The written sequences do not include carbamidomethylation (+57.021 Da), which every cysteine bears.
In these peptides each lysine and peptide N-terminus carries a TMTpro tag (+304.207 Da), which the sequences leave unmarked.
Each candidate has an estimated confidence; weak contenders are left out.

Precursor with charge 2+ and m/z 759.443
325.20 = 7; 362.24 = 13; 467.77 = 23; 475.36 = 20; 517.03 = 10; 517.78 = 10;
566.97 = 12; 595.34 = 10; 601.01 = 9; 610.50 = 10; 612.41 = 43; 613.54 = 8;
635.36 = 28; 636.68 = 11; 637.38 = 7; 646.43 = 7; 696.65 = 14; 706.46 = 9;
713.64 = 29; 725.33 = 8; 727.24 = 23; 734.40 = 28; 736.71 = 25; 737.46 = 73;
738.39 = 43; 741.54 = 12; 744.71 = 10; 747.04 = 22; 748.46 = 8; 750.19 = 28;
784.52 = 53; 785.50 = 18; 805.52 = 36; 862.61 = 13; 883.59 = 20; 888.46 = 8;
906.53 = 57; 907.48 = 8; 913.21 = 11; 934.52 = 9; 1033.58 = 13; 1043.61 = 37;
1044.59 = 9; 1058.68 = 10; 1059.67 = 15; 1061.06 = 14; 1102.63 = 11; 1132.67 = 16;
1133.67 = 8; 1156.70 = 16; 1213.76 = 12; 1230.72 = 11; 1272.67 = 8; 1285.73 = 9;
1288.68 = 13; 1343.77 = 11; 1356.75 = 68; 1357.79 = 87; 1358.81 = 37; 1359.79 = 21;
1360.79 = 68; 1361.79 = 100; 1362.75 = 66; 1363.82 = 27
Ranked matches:
1. GLCVATPVQLR [0.99]
Calculated monoisotopic mass: 1516.8720 Da
Intensity explained: 31%
Bond coverage: 9 of 10
Observed mass: 1516.871 Da
Residues the ladder does not order: P7-V8
Annotation:
612.41,y5
784.52,y7
883.59,y8
1043.61,y9
1156.70,y10
362.24,b1
475.36,b2
635.36,b3
734.40,b4
805.52,b5
906.53,b6
1102.63,b8
1230.72,b9
1343.77,b10
888.46,b6-H2O
1213.76,b9-NH3
706.46,a4
613.54,y5 iso1
785.50,y7 iso1
907.48,b6 iso1
1044.59,y9 iso1

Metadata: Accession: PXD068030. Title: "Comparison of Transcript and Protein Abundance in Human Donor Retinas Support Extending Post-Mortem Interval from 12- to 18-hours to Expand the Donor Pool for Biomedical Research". Material from Homo sapiens was analysed. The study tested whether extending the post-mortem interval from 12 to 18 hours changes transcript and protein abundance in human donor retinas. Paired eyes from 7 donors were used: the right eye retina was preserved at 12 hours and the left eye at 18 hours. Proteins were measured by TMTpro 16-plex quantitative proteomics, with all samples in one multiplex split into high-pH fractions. The sample: material: retina (macular punch inferior to fovea); mixed in multiplex: post-mortem interval 12 h and 18 h, 7 donors; fraction: high pH fraction 29% acetonitrile. Proteins were cut into peptides with trypsin. The instrument was Orbitrap Eclipse, and the fragmentation method was CID. Fragment m/z values are accurate only to about 0.5.